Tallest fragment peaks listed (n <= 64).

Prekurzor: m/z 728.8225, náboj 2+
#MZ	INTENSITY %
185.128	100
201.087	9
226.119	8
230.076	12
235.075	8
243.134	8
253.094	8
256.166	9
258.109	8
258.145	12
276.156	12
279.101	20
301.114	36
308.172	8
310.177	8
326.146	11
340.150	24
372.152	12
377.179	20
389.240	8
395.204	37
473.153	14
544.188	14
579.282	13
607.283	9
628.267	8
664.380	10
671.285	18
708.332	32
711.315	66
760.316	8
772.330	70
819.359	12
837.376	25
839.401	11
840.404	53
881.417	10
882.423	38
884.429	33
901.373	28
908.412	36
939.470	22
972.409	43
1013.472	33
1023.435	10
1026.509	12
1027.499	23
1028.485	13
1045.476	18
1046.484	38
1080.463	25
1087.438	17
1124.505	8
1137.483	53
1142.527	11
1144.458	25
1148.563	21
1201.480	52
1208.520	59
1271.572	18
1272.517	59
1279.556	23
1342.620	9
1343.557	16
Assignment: IAAGGDAETM(+15.99)FSDR
Match probability: 99%
Lower-ranked matches: n/a
Molecular formula: C59H93N17O24S; Calculated mass: 1455.6300 Da; From protein: eIF-2-alpha kinase activator GCN1 (GCN1, P33892)
Interpreted peaks:
m/z 185.128: b2
m/z 230.076: int GGD
m/z 256.166: b3
m/z 301.114: int AGGD
m/z 377.179: y3
m/z 607.283: y5-CH4SO
m/z 671.285: y5
m/z 708.332: y6-CH4SO
m/z 772.330: y6
m/z 837.376: y7-CH4SO
m/z 901.373: y7
m/z 908.412: y8-CH4SO
m/z 972.409: y8
m/z 1023.435: y9-CH4SO
m/z 1080.463: b11
m/z 1087.438: y9
m/z 1137.483: y11-CH4SO
m/z 1144.458: y10
m/z 1201.480: y11
m/z 1208.520: y12-CH4SO
m/z 1272.517: y12
m/z 1279.556: y13-CH4SO
m/z 1343.557: y13

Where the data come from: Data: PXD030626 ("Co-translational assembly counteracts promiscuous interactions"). Sample: Saccharomyces cerevisiae. Experimental condition: material: affinity pull-down eluate. Digestion was done with trypsin. Acquisition instrument: Orbitrap Fusion Lumos. Charge deconvolution was applied to those fragments whose charge was readable.